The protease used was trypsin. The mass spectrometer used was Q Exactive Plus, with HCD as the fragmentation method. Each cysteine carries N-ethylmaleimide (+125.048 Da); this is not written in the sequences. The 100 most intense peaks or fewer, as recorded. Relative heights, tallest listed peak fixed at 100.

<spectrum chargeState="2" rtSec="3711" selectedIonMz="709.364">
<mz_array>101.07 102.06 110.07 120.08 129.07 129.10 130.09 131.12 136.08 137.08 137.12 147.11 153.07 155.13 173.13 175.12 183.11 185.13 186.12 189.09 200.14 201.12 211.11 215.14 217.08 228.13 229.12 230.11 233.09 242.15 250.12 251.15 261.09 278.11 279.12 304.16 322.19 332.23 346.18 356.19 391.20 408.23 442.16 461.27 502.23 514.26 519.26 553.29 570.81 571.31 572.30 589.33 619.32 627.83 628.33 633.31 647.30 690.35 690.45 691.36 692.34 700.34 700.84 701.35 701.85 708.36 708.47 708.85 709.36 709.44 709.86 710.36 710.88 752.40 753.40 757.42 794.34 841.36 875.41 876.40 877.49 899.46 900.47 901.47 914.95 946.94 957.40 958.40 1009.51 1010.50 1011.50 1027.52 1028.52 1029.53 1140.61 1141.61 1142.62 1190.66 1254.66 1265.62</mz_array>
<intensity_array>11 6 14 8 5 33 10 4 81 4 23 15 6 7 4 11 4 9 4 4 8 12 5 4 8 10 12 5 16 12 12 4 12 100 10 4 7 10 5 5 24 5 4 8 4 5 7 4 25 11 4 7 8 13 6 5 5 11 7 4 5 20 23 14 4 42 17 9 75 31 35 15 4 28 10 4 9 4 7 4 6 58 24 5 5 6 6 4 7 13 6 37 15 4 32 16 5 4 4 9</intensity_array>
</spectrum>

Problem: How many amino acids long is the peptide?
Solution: 11 amino acid residues.

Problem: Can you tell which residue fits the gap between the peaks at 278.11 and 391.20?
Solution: Measured gap 113.09 versus residue mass 113.08: a match to leucine or isoleucine (L/I).

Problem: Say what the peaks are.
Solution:
278.11,b2
136.08,Imm-Y
709.36,parent++
899.46,y7
1027.52,y8
129.10,y1-H2O
1140.61,y9
752.40,y6
570.81,y9++
900.47,y7 13C
391.20,b3
700.84,parent-NH3++
1141.61,y9 13C
147.11,y1
1028.52,y8 13C
701.35,parent-NH3++ 13C
1010.50,y8-NH3
627.83,y10++
261.09,b2-NH3
250.12,a2
242.15,internal-LQ
101.07,Imm-Q
571.31,y9++ 13C
279.12,b2 13C
130.09,y1-NH3
332.23,y3
228.13,internal-NL
753.40,y6 13C
461.27,y4
200.14,internal-NL-CO
120.08,Imm-F
619.32,y10-NH3++
519.26,b4
589.33,y5
1009.51,y8-H2O
628.33,y10++ 13C
102.06,Imm-E
1011.50,y8-NH3 13C
514.26,y8++
901.47,y7 13C2
1142.62,y9 13C2
356.19,internal-NLQ
137.08,Imm-Y 13C
1029.53,y8 13C2
186.12,internal-GK
502.23,b4-NH3
1254.66,y10
701.85,parent-NH3++ 13C2
572.30,y5-NH3

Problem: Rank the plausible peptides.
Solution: YNLQFYQEGKK, 0.99

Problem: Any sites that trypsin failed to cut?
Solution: It contains 1, located after K10.

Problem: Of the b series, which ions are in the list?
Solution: b2, b3 and b4.

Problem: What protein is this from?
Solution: Guanine nucleotide-binding protein-like 1 (Ns4, Q9VIJ9), residues 69 to 79.